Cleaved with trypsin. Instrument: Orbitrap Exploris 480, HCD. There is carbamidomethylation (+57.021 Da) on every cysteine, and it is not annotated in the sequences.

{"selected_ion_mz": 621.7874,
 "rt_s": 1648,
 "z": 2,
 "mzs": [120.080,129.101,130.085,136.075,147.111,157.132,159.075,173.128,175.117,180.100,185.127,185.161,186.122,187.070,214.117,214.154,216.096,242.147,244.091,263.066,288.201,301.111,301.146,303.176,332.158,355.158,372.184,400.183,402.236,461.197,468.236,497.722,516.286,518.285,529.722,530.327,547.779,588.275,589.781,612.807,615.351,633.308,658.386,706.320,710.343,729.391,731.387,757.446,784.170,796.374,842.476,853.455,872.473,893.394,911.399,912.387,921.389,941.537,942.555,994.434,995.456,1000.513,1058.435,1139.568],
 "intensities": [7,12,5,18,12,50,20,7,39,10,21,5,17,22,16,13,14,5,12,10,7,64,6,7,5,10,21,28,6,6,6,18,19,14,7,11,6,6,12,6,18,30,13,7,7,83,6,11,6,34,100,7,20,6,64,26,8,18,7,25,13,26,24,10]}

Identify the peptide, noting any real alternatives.
ALM[Oxidation]DYDETLR [very high, 99%]

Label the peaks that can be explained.
y1 (175.117), y2 (288.201), y4 (518.285), y5 (633.308), y6 (796.374), y7 (911.399), y8 (1058.435), y8^2 (529.722), b2 (185.127), b3 (332.158), y7-H2O (893.394), y8-CH4SO (994.434), y8-CH4SO^2 (497.722), a2 (157.132), precursor-CH4SO^2 (589.781), Imm-Y (136.075)
Further peaks fit a co-eluting peptide: DANVINVNVQR, 2+, precursor 621.33. Ions: b2 (187.070), b3 (301.111), y2 (303.176), y4 (516.286), y5 (615.351), y6 (729.391), y7 (842.476), y8 (941.537)